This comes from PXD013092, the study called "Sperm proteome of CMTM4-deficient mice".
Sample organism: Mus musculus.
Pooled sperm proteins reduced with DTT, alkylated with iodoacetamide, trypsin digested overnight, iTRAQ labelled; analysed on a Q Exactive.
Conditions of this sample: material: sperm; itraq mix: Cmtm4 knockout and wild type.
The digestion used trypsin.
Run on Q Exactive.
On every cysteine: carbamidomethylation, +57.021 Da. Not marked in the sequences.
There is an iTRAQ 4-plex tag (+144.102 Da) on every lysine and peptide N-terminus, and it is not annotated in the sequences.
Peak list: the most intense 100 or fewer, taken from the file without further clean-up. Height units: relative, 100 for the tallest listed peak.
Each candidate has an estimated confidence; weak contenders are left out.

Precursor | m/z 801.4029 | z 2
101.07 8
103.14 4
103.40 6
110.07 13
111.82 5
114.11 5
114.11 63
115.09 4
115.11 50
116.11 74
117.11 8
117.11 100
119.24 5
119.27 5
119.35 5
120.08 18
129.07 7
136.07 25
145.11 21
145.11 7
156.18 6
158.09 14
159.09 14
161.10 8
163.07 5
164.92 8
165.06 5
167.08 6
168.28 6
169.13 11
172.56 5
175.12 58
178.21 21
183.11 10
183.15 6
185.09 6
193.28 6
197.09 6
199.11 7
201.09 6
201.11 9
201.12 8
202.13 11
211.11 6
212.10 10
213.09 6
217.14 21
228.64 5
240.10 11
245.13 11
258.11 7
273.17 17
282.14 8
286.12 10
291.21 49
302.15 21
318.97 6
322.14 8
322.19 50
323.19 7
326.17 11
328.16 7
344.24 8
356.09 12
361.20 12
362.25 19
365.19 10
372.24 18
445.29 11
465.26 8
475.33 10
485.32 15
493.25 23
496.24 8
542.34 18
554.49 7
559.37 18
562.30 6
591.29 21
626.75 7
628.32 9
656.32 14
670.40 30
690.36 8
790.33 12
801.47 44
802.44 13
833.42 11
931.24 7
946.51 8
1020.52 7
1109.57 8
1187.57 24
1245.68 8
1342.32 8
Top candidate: GYQYLLEPGDFR (99%)
Molecular formula: C72[13C]3H108N17[15N]O21
Monoisotopic mass: 1600.8007 Da
Bonds covered: 8 of 11
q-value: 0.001
From protein: Beta-crystallin B1 (Crybb1, Q9WVJ5)
Location: 201-212
Protein's organism: Mus musculus
Assignments:
* 101.07 = imm. Q
* 114.11 = tag reporter
* 114.11 = tag reporter
* 115.11 = tag reporter
* 116.11 = tag reporter
* 117.11 = tag reporter
* 117.11 = tag reporter
* 120.08 = imm. F
* 136.07 = imm. Y
* 145.11 = cleaved tag
* 158.09 = y1-NH3+
* 175.12 = y1+
* 202.13 = b1+
* 322.19 = y2+
* 323.19 = y2+ isotope
* 365.19 = b2+
* 465.26 = a3+
* 493.25 = b3+
* 591.29 = y5+
* 628.32 = a4+
* 656.32 = b4+
* 833.42 = y7+
* 946.51 = y8+
* 1109.57 = y9+